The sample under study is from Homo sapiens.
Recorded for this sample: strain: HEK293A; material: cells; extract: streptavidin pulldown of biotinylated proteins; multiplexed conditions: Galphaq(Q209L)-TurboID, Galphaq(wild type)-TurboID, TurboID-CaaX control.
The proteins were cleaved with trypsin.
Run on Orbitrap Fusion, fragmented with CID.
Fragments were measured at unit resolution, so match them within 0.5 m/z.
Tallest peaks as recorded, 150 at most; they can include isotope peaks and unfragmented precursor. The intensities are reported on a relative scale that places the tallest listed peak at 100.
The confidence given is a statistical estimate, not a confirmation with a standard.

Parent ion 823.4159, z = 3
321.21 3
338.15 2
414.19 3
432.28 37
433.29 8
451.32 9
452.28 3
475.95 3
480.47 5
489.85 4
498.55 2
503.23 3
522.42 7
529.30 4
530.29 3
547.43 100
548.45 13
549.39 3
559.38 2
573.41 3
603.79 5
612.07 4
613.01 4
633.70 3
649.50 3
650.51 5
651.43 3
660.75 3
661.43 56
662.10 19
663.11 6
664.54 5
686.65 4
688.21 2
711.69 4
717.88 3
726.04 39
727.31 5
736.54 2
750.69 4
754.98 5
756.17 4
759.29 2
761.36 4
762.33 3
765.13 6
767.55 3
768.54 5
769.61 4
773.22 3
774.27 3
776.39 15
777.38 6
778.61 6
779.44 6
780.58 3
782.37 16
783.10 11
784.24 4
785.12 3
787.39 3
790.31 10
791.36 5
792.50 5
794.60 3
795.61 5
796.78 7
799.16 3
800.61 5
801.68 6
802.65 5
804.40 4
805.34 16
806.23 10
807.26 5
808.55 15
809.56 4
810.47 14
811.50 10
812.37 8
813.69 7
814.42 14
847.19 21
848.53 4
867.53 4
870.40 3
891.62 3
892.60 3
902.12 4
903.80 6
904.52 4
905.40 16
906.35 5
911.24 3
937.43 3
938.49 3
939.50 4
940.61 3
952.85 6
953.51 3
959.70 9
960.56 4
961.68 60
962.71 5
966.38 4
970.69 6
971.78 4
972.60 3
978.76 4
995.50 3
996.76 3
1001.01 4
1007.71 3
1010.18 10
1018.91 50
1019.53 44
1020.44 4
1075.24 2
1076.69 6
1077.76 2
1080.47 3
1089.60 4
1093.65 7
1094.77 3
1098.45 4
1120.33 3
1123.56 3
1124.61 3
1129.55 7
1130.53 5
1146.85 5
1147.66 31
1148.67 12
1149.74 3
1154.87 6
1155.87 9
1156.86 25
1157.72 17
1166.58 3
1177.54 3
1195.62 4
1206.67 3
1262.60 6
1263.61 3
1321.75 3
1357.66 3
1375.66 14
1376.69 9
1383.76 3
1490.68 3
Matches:
- (tmtpro)-REFQLDLDEIENDN(deam)GTVR, probability 98%
Theoretical neutral mass: 2467.2152 Da | Bond coverage: 9 of 17 | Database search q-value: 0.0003 | Protein: Cytoskeleton-associated protein 5 (CKAP5, Q14008) | Residues: 1482-1499
Peaks accounted for:
432.28 y(4)
433.29 y(4) iso1
547.43 y(5)
548.45 y(5) iso1
661.43 b(8)^2
726.04 b(9)^2
776.39 y(7)
777.38 y(7) iso1
782.37 b(10)^2
847.19 b(11)^2
905.40 y(8)
906.35 y(8) iso1
961.68 b(13)^2
1010.18 b(14)-H2O^2
1018.91 b(14)^2
1093.65 b(6)
1094.77 b(6) iso1
1147.66 b(17)^2 or y(10)
1206.67 b(7)
1262.60 y(11)
1263.61 y(11) iso1
1321.75 b(8)
1375.66 y(12)
1376.69 y(12) iso1
1490.68 y(13)